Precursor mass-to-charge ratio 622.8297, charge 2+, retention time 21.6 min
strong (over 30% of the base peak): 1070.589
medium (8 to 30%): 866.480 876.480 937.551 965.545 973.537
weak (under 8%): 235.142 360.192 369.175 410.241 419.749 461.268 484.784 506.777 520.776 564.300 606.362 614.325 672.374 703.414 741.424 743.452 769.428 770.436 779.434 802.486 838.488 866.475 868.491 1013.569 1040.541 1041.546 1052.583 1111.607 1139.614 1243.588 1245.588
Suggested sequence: SSPPPSKPVYVS (confidence 99%)
Modifications: none
Chemical formula: C57H89N13O18
Calculated monoisotopic mass: 1243.6449 Da
Precursor mass error: -0.0 ppm
Backbone bonds with an ion: 7 of 11
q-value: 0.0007
Protein match: TonB accessory protein exbD (exbD, A0A0H3C9Q8)
Residues: 59-70
Species: Caulobacter vibrioides
Measured neutral mass: 1243.645 Da
Cleavage: one end was not made by the enzyme
Residues the ladder does not order: S6-K7, P8-Y10
Fragment annotation: PVY internal 360.192, b4 369.175, PPSK internal 410.241, b10²⁺ 520.776, y5 564.300, PPSKPV internal 606.362, p-NH3²⁺ 614.325, PSKPVY internal 672.374, y7 779.434, y8 876.480, y9 973.537, b10 1040.541, b10 iso1 1041.546, y10-H2O 1052.583, y10 1070.589, b11 1139.614

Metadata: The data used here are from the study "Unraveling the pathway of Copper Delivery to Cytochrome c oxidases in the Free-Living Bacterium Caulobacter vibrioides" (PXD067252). The sample derives from Caulobacter vibrioides NA1000. Experimental condition: strain: NA1000; material: whole cells. The proteins underwent trypsin digestion. Mass spectrometer: timsTOF Pro.